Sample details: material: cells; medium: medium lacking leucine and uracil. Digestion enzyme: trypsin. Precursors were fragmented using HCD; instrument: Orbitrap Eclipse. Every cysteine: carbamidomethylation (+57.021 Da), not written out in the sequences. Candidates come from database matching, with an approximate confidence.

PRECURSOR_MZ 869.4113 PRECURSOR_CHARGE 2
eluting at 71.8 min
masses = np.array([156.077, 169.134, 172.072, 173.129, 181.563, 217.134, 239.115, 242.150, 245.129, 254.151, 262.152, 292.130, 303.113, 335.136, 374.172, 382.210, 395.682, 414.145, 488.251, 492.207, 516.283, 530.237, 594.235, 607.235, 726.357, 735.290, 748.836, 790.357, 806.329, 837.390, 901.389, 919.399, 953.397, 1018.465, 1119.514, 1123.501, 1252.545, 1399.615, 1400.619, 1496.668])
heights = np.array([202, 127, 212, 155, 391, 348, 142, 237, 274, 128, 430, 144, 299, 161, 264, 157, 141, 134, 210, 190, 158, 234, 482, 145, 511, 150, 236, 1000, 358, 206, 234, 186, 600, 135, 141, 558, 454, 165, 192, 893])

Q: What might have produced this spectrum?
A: LQPFEGLFAQDDDSR
Certainty: almost certain, 99%

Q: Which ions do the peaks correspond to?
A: 1496.668 y13, 953.397 y8, 1123.501 y10, 1252.545 y11, 262.152 y2, 806.329 y7, 217.134 int. PF-CO, 245.129 int. PF, 374.172 int. PFE, 242.150 b2, 748.836 y13^2, 1400.619 y12 iso1, 492.207 y4, 1399.615 y12, 735.290 y6, 607.235 y5

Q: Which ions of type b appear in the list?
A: b2.

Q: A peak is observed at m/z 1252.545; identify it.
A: At m/z 1252.545: y11, corresponding to the last 11 residues (EGLFAQDDDSR), charge 1+.

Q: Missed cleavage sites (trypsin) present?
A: No missed cleavages.

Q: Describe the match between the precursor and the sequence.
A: Theoretical m/z = 869.4076, thus error = +4.3 ppm.